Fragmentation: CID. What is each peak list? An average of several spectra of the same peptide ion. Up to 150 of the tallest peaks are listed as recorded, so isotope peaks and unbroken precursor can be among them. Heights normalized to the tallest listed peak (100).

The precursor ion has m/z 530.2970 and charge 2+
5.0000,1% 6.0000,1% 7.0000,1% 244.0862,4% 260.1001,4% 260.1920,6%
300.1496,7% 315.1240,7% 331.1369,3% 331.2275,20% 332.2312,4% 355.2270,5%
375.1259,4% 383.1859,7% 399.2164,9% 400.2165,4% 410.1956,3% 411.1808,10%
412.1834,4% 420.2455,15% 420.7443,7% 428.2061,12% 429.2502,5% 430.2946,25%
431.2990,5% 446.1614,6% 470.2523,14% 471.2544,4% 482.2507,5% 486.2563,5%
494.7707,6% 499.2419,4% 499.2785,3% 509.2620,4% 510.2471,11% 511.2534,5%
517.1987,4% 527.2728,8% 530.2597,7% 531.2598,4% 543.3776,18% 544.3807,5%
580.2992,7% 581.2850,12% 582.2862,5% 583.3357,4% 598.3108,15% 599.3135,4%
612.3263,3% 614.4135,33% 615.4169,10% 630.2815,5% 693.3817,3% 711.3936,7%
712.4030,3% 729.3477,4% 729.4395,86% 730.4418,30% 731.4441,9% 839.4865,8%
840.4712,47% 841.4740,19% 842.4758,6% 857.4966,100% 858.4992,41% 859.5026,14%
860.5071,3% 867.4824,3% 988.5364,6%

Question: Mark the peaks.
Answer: 244.0862: internal QD | 260.1001: internal MQ | 260.1920: y2 | 300.1496: internal DAL | 315.1240: internal QDA | 331.1369: b3 | 331.2275: y3 | 332.2312: y3 13C | 355.2270: internal ALVA | 375.1259: internal MQD | 399.2164: internal DALV | 400.2165: internal DALV 13C | 420.2455: y8-H2O++ | 420.7443: y8-H2O++ 13C | 428.2061: internal QDAL | 429.2502: y8++ | 430.2946: y4 | 431.2990: y4 13C | 446.1614: b4 | 486.2563: y9-NH3++ | 494.7707: y9++ | 517.1987: b5 | 543.3776: y5 | 544.3807: y5 13C | 614.4135: y6 | 615.4169: y6 13C | 630.2815: b6 | 729.3477: b7 | 729.4395: y7 | 730.4418: y7 13C | 731.4441: y7 13C2 | 839.4865: y8-H2O | 840.4712: y8-NH3 | 841.4740: y8-NH3 13C | 842.4758: y8-NH3 13C2 | 857.4966: y8 | 858.4992: y8 13C | 859.5026: y8 13C2 | 860.5071: y8 13C3 | 988.5364: y9

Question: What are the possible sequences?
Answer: AMQDALVAIK
Chance of being right: 99%
Also possible: none

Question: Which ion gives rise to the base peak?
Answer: What appears at m/z 857.4966 is y8, namely the last 8 residues (QDALVAIK), charge 1+.

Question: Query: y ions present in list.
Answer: y2, y3, y4, y5, y6, y7, y8 and y9.